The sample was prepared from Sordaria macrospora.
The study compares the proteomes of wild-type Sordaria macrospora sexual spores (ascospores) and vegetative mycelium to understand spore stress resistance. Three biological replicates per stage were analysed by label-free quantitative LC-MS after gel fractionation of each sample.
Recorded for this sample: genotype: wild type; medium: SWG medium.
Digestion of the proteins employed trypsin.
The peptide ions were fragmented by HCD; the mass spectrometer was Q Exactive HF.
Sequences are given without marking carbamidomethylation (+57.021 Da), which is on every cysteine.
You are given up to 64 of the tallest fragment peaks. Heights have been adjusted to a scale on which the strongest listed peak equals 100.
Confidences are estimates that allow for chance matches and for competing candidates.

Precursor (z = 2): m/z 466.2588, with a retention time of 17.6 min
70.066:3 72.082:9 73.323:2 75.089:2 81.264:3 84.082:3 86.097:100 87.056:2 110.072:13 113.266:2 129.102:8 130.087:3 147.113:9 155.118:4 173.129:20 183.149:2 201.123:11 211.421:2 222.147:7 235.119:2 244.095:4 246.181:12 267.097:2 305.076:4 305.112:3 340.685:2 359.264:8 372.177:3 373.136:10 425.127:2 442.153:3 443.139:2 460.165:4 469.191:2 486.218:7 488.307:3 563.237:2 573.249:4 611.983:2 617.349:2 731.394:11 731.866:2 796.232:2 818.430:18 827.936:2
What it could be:
1) LSNEELVK (firm, 99%)
Elemental formula: C40H70N10O15; Monoisotopic mass: 930.5022 Da; Error: +0.9 ppm; Matched intensity: 78%; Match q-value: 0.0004; Taxon: Sordaria macrospora; Stretches of unproven order: none
Peak annotations: 147.11 y1, 246.18 y2, 359.26 y3, 488.31 y4, 617.35 y5, 731.39 y6, 818.43 y7, 201.12 b2, 573.25 b5, 129.10 y1-H2O, 130.09 y1-NH3, 173.13 a2, 244.10 internal NE, 372.18 internal EEL, 373.14 internal NEE, 460.17 internal SNEE, 486.22 internal NEEL, 72.08 V immonium, 84.08 K-NH3 immonium, 86.10 L/I immonium, 87.06 N immonium